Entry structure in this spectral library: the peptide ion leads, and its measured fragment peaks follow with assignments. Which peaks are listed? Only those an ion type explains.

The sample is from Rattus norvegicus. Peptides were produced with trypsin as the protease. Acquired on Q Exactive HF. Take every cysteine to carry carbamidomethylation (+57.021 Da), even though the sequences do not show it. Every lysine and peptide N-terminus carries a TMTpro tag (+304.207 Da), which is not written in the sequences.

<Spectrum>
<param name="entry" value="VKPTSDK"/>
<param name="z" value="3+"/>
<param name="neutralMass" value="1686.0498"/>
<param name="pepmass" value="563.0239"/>
<mass_to_charge>305.2143 376.2877 404.2823 451.3196 517.8456 566.3466 653.3788 754.4232 833.4689 836.5847 851.4784 1236.7429 1283.7808 1687.0557</mass_to_charge>
<rel>0.18 0.09 0.22 0.19 0.02 0.05 0.09 0.05 0.05 0.21 0.53 0.13 0.20 1.00</rel>
<label>"whole tag" "a1" "b1" "y1" "b4^2" "y2" "y3" "y4" "y5-18" "b2" "y5" "b6" "y6" "parent"</label>
</Spectrum>
Certainty: secure, 99%